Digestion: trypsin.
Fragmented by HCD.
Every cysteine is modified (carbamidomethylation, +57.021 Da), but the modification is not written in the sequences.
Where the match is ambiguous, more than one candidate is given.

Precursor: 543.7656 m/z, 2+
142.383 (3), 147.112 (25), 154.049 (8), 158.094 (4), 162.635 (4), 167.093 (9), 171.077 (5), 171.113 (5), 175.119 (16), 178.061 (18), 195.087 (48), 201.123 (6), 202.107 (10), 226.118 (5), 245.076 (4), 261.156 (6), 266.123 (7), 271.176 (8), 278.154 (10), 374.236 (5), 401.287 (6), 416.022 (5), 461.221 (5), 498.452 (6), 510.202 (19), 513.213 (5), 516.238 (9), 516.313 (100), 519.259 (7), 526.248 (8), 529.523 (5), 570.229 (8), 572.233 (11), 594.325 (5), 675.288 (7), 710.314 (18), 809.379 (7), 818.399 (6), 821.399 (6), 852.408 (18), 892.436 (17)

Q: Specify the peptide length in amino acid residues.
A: The peptide is 10 residues long.

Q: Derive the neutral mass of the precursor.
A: 1085.517 Da [(m/z − 1.00728) × 2].

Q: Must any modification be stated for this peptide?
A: Nope.

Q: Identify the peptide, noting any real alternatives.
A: GHATVDEVMK (99%)

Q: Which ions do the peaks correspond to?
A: 147.112 y1+, 167.093 a2+, 195.087 b2+, 266.123 b3+, 278.154 y2+, 710.314 b7+, 809.379 b8+, 821.399 y7+, 892.436 y8+

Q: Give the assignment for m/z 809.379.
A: The ion observed at m/z 809.379 is b8+. It represents the first 8 residues (GHATVDEV), charge 1+.

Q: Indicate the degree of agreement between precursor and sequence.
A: Theoretical m/z = 543.7660, thus error = -0.8 ppm.

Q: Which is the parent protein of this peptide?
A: Thiol:disulfide interchange protein (AZI85_05335, A0A150WIF8, Bdellovibrio bacteriovorus), residues 117 to 126; it is shared, with other genes numbering 2.

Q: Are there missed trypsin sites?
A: No site was missed.